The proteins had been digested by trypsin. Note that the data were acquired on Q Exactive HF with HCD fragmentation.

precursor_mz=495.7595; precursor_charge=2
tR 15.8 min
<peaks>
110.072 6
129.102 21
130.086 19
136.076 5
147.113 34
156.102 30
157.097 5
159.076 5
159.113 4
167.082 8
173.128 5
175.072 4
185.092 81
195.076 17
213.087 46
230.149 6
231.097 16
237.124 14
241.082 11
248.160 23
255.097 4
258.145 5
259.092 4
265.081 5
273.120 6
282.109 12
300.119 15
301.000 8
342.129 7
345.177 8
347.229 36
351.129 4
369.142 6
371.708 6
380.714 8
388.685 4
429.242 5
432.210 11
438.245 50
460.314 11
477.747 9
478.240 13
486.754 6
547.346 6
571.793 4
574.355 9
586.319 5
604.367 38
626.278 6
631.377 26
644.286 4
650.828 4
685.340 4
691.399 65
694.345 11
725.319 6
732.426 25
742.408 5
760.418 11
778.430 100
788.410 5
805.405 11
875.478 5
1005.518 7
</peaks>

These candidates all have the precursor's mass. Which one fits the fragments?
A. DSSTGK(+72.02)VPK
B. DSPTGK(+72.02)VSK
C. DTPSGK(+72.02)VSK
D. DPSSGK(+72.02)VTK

DPSSGK(+72.02)VTK, option D. How many b and y ions match? 3 for A, 5 for B, 3 for C and 12 for D.

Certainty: probable
Ions assigned: 129.102 = y_1-H2O | 130.086 = y_1-NH3 | 147.113 = y_1 | 175.072 = internal SS | 185.092 = a_2 | 195.076 = b_2-H2O | 213.087 = b_2 | 230.149 = y_2-H2O | 248.160 = y_2 | 258.145 = internal GK(+72.02) | 282.109 = b_3-H2O | 300.119 = b_3 | 345.177 = internal SGK(+72.02) | 347.229 = y_3 | 369.142 = b_4-H2O | 380.714 = y_7-H2O^2 | 429.242 = y_8-H2O^2 | 432.210 = internal SSGK(+72.02) | 438.245 = y_8^2 | 486.754 = precursor-H2O^2 | 547.346 = y_4 | 604.367 = y_5 | 626.278 = b_6-H2O | 644.286 = b_6 | 691.399 = y_6 | 760.418 = y_7-H2O | 778.430 = y_7 | 875.478 = y_8